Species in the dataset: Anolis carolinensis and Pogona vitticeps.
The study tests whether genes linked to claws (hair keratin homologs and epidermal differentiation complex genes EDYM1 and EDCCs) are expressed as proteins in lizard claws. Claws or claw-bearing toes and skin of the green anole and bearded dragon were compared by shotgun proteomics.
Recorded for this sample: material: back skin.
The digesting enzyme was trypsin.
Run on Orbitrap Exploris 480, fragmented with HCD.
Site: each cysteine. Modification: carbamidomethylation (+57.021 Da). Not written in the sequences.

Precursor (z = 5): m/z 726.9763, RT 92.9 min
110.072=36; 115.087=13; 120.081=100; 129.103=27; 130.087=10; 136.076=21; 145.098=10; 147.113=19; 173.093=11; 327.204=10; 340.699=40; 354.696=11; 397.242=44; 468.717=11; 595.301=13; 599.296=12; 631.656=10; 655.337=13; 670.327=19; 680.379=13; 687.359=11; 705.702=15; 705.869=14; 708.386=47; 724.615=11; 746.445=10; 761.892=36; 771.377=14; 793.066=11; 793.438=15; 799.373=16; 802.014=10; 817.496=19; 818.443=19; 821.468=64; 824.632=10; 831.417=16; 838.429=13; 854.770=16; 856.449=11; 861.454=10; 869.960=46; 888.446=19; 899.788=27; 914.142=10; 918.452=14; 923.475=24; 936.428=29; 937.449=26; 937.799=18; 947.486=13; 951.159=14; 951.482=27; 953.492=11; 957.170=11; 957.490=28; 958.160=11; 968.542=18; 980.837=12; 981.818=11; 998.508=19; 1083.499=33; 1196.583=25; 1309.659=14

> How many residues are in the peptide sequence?
Its length is 30 residues.

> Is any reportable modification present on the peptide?
None.

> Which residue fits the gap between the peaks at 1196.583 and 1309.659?
The two peaks differ by 113.076; this matches leucine or isoleucine (L/I), residue mass 113.084.

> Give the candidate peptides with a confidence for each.
FYRQLLFTADNRVNPCIGGVILFHETMYQK (secure)

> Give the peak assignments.
imm H: 110.07
imm F: 120.08
y1-H2O: 129.10
y1-NH3: 130.09
imm Y: 136.08
internal TA-CO: 145.10
y1: 147.11
internal TA: 173.09
internal IGGV: 327.20
b5^2: 354.70
y7^2: 468.72
b4: 595.30
y16^3: 631.66
y10^2: 655.34
y5: 670.33
b5: 708.39
y13^2: 761.89
y6: 799.37
y14^2: 818.44
b6: 821.47
y22^3: 854.77
b14-NH3^2: 861.45
b14^2: 869.96
y23^3: 888.45
y7: 936.43
b7: 968.54
b16^2: 998.51
y8: 1083.50
y9: 1196.58
y10: 1309.66